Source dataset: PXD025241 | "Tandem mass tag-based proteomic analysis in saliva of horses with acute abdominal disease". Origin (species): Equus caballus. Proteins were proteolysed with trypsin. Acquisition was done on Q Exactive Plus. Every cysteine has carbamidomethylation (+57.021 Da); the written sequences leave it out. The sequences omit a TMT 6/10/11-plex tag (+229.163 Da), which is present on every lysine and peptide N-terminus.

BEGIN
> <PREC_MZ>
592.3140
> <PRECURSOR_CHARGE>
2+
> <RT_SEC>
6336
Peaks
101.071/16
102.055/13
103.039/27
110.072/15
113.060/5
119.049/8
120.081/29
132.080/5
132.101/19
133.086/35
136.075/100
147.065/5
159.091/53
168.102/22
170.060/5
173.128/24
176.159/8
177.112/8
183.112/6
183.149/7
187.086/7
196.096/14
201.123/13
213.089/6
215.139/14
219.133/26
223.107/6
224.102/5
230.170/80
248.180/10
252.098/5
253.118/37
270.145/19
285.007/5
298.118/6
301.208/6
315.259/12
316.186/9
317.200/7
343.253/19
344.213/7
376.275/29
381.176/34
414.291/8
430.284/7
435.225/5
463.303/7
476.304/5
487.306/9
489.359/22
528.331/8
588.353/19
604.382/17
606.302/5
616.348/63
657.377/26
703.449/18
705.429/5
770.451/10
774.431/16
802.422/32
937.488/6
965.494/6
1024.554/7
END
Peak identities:
102.055  immonium E
132.101  y1
136.075  immonium Y
159.091  immonium W
201.123  y2-H2O
219.133  y2
230.170  cleaved tag
315.259  a1
343.253  b1
430.284  b2
487.306  b3
588.353  a4
616.348  b4
774.431  a5
802.422  b5
965.494  b6
Leading candidate: ISGEWYSI (confidence 99%)
Chemical formula: C53[13C]4H83N10[15N]O16 | Error: +0.9 ppm | Bonds covered: 7 of 7 | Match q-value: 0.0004 | Order not shown by the fragments: none